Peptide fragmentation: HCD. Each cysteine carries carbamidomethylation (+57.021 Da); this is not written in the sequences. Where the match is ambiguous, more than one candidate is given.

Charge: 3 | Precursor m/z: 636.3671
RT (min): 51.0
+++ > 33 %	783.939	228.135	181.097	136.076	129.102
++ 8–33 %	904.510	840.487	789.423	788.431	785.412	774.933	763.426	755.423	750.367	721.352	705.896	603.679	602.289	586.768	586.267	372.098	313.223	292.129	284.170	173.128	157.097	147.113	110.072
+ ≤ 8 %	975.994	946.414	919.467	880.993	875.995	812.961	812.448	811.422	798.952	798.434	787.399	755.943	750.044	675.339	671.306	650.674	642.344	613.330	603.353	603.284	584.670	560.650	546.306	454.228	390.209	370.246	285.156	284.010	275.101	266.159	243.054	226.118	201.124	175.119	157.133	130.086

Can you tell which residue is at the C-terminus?
That is lysine (K).

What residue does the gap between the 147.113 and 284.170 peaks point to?
The interval measures 137.057 and matches histidine (H), residue mass 137.059.

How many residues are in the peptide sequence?
A total of 18 residues.

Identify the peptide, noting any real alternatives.
VGAIGVGKTSLLHQYVHK (near certain, 99%)

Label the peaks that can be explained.
| m/z | ion |
|---|---|
| 110.072 | H immonium |
| 129.102 | a2 |
| 130.086 | y1-NH3 |
| 136.076 | Y immonium |
| 147.113 | y1 |
| 157.097 | b2 |
| 173.128 | int SL-CO |
| 201.124 | int SL |
| 228.135 | b3 |
| 266.159 | y2-H2O |
| 284.170 | y2 |
| 292.129 | int QY |
| 546.306 | y4 |
| 613.330 | y10^2 |
| 705.896 | y12^2 |
| 755.423 | y13^2 |
| 774.933 | y14-H2O^2 |
| 783.939 | y14^2 |
| 811.422 | y6 |
| 840.487 | y15^2 |
| 875.995 | y16^2 |
| 880.993 | b17^2 |
| 904.510 | y17^2 |